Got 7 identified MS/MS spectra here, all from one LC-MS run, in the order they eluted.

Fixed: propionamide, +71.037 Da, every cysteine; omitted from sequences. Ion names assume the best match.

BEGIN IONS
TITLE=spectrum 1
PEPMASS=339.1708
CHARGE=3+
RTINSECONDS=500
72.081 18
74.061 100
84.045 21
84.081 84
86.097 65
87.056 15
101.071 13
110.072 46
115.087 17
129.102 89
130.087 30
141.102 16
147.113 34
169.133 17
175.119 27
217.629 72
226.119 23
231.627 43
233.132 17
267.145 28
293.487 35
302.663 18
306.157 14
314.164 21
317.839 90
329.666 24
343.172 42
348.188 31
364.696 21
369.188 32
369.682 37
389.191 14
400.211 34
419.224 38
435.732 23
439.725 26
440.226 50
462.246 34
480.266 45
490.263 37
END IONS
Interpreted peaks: 147.113 (y1), 74.061 (y1 2+), 348.188 (y3), 419.224 (y4), 490.263 (y5), 314.164 (y6 2+), 389.191 (b3), 129.102 (y1-H2O), 130.087 (y1-NH3), 369.188 (y7-H2O 2+), 369.682 (y7-NH3 2+), 462.246 (b4-CH4SO), 233.132 (a2), 317.839 (precursor-CH4SO 3+), 84.045 (imm Q-NH3), 84.081 (imm K-NH3), 86.097 (imm L/I), 87.056 (imm N), 101.071 (imm Q), 110.072 (imm H)
Best hit: M[Oxidation]LQHAASNK
Conf.: 99%
Formula: C41H70N14O14S; Monoisotopic mass: 1014.4917 Da; Cleavages seen: 5 of 8; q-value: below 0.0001; Precursor neutral mass: 1014.491 Da

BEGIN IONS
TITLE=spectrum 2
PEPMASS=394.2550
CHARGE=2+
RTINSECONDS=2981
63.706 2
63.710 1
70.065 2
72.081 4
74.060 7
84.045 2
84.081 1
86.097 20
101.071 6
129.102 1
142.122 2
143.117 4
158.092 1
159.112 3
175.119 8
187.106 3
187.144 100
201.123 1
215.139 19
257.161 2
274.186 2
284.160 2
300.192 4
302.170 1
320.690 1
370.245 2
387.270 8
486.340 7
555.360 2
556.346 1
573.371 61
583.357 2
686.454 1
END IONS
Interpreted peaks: 175.119 (y1), 274.186 (y2), 387.270 (y3), 486.340 (y4), 573.371 (y5), 686.454 (y6), 215.139 (b2), 302.170 (b3), 158.092 (y1-NH3), 257.161 (y2-NH3), 370.245 (y3-NH3), 555.360 (y5-H2O), 556.346 (y5-NH3), 284.160 (b3-H2O), 74.060 (a1), 187.144 (a2), 159.112 (internal SV-CO), 187.106 (internal SV), 201.123 (internal LS), 300.192 (internal LSV), 72.081 (imm V), 86.097 (imm L/I)
Best hit: TLSVLVR
Conf.: 99%
Formula: C35H66N10O10; Monoisotopic mass: 786.4963 Da; Cleavages seen: 6 of 6; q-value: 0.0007; Precursor neutral mass: 786.495 Da

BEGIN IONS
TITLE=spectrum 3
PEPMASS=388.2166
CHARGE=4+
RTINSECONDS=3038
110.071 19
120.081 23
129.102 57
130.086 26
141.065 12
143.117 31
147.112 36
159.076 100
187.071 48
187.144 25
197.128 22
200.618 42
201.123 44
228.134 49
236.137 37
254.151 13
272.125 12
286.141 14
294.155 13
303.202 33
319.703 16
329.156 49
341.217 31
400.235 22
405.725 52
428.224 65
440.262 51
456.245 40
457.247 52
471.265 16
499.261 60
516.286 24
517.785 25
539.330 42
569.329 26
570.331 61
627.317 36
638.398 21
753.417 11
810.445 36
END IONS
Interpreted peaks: 147.112 (y1), 303.202 (y3), 440.262 (y4), 539.330 (y5), 638.398 (y6), 319.703 (y6 2+), 753.417 (y7), 810.445 (y8), 405.725 (y8 2+), 329.156 (b3), 428.224 (b4), 499.261 (b5), 627.317 (b6), 129.102 (y1-H2O), 130.086 (y1-NH3), 517.785 (y10-NH3 2+), 471.265 (a5), 272.125 (internal GDV), 286.141 (internal DVA), 294.155 (internal VHG), 110.071 (imm H)
Best hit: GRDVAQLGDVVHGVK
Conf.: 99%
Formula: C66H112N22O21; Monoisotopic mass: 1548.8372 Da; Cleavages seen: 11 of 14; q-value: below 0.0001; Precursor neutral mass: 1548.837 Da

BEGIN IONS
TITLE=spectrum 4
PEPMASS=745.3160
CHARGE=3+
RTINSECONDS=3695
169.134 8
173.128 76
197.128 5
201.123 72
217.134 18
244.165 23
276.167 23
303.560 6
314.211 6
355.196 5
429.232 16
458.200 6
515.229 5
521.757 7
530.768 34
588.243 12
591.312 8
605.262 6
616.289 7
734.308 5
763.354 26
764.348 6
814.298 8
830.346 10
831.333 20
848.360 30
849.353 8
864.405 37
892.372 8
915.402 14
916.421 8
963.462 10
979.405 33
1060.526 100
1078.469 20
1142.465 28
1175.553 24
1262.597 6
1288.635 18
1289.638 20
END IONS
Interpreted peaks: 244.165 (y2), 616.289 (y5), 892.372 (y7), 979.405 (y8), 1142.465 (y9), 458.200 (b4), 605.262 (b5), 734.308 (b6), 848.360 (b7), 355.196 (y3-H2O), 915.402 (y8-CH4SO), 1078.469 (y9-CH4SO), 588.243 (b5-NH3), 830.346 (b7-H2O), 831.333 (b7-NH3)
Best hit: QNTNFENPFYSEM[Oxidation]ENEPK
Conf.: 99%
Formula: C96H136N24O36S; Monoisotopic mass: 2232.9270 Da; Cleavages seen: 9 of 17; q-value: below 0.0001; Precursor neutral mass: 2232.926 Da
Another precursor seems to contribute: TVLDPVTGDLSDTR [z=2] - 201.123 (b2), 276.167 (y2), 429.232 (b4), 591.312 (y5), 763.354 (y7), 864.405 (y8), 1060.526 (y10), 1175.553 (y11), 1288.635 (y12)

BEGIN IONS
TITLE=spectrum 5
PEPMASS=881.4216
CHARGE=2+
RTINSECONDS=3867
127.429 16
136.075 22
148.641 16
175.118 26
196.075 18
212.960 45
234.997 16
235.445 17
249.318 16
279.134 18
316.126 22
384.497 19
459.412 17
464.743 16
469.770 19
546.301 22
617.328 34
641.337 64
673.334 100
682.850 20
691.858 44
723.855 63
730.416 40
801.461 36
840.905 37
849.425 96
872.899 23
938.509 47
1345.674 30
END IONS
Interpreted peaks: 175.118 (y1), 546.301 (y6), 617.328 (y7), 730.416 (y8), 801.461 (y9), 938.509 (y10), 469.770 (y10 2+), 1345.674 (y13), 673.334 (y13 2+), 723.855 (y14 2+), 316.126 (b2), 641.337 (y13-CH4SO 2+), 691.858 (y14-CH4SO 2+), 849.425 (precursor-CH4SO 2+), 872.899 (precursor-NH3 2+), 136.075 (imm Y)
Best hit: WETPYM[Oxidation]HALAAAAASR
Conf.: 99%
Formula: C78H116N22O23S; Monoisotopic mass: 1760.8304 Da; Cleavages seen: 8 of 15; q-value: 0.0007; Precursor neutral mass: 1760.829 Da

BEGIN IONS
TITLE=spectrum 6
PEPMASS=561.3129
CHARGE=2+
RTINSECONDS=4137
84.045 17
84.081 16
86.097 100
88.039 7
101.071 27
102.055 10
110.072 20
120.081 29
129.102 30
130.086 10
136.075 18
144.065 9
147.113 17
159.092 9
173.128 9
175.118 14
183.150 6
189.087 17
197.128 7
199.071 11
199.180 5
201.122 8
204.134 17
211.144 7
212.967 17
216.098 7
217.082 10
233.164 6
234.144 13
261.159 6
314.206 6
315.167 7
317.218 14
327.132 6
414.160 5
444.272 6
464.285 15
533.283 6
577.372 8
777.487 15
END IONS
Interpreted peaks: 147.113 (y1), 204.134 (y2), 317.218 (y3), 464.285 (y4), 577.372 (y5), 777.487 (y7), 217.082 (b2), 129.102 (y1-H2O), 130.086 (y1-NH3), 444.272 (y8-H2O 2+), 199.071 (b2-H2O), 327.132 (b3-H2O), 414.160 (b4-H2O), 88.039 (a1), 189.087 (a2), 173.128 (internal SI-CO), 201.122 (internal SI), 216.098 (internal QS), 233.164 (internal IF-CO), 261.159 (internal IF), 314.206 (internal SII), 84.045 (imm Q-NH3), 84.081 (imm K-NH3), 86.097 (imm L/I), 101.071 (imm Q), 120.081 (imm F)
Best hit: DTQSIIFLGK
Conf.: 99%
Formula: C51H84N12O16; Monoisotopic mass: 1120.6128 Da; Cleavages seen: 7 of 9; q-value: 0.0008; Precursor neutral mass: 1120.611 Da

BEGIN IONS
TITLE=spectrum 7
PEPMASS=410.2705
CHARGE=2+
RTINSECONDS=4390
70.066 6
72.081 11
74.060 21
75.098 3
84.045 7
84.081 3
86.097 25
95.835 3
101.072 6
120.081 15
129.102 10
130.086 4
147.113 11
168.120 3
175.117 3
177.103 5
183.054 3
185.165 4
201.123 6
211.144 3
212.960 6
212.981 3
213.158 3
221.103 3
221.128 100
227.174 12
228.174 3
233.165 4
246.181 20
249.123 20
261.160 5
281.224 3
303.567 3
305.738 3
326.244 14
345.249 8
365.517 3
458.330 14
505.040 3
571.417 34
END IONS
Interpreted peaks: 147.113 (y1), 246.181 (y2), 345.249 (y3), 458.330 (y4), 571.417 (y5), 249.123 (b2), 129.102 (y1-H2O), 130.086 (y1-NH3), 74.060 (a1), 221.128 (a2), 185.165 (internal LV-CO), 213.158 (internal LV), 227.174 (internal LL), 233.165 (internal FL-CO), 261.160 (internal FL), 326.244 (internal LLV), 72.081 (imm V), 84.081 (imm K-NH3), 86.097 (imm L/I), 120.081 (imm F)
Best hit: TFLLVVK
Conf.: 99%
Formula: C41H70N8O9; Monoisotopic mass: 818.5266 Da; Cleavages seen: 5 of 6; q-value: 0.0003; Precursor neutral mass: 818.526 Da

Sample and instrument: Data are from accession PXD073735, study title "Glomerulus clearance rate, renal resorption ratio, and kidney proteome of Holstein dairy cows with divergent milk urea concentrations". The sample was prepared from Bos taurus. The study asks why Holstein dairy cows with high milk urea concentrations have lower renal clearance of urea, uric acid and creatinine. It compares renal clearance and the kidney cortex and medulla proteome of 9 high-milk-urea cows with 9 low-milk-urea cows kept on the same diet. Conditions of this sample: strain: German Holstein; material: kidney cortex and medulla; medium: total mixed ration, 15% crude protein. Digest: trypsin. Acquisition was done on Q Exactive HF.